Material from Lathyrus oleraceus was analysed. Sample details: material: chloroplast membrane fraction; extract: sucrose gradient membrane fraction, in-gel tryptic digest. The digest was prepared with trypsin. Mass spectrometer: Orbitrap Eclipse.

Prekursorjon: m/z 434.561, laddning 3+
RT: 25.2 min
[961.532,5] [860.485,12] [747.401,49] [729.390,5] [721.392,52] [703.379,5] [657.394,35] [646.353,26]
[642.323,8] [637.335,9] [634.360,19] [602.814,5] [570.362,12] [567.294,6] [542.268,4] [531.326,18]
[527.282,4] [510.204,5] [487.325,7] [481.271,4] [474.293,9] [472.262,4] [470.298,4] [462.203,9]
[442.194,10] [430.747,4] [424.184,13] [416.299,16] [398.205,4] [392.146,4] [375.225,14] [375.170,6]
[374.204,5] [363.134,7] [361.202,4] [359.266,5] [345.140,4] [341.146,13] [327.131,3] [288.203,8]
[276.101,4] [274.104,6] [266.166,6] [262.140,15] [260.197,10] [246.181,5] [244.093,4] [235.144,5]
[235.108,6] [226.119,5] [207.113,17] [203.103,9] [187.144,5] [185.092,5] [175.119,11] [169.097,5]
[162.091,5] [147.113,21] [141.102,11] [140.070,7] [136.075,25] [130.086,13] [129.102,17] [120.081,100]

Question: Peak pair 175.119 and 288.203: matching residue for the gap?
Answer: The gap is 113.084, which matches leucine or isoleucine (L/I), residue mass 113.084.

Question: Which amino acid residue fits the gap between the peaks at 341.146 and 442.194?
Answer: Measured gap 101.048 versus residue mass 101.048: a match to threonine (T).

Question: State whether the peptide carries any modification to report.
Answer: No, none.

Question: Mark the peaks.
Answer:
y(1)	175.119
y(2)	288.203
y(3)	416.299
y(4)	531.326
y(4)++	266.166
y(5)	646.353
y(6)	747.401
y(6)++	374.204
y(7)	860.485
y(7)++	430.747
y(8)	961.532
y(8)++	481.271
y(10)++	567.294
y(11)++	602.814
b(2)	169.097
b(3)	226.119
b(4)	341.146
b(5)	442.194
y(6)-H2O	729.390
y(8)-H2O++	472.262
b(5)-H2O	424.184
a(2)	141.102
int(AGD)	244.093
int(GDT)	274.104
int(AGDT)	345.140

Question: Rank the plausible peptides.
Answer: {"PAGDTLTDDKLR": "firm, 99%"}

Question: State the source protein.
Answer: Acetyl-coenzyme A carboxylase carboxyl transferase subunit alpha, chloroplastic (ACCA, Q41008, Pisum sativum), residues 854 to 865; number of other genes with the same peptide: 1.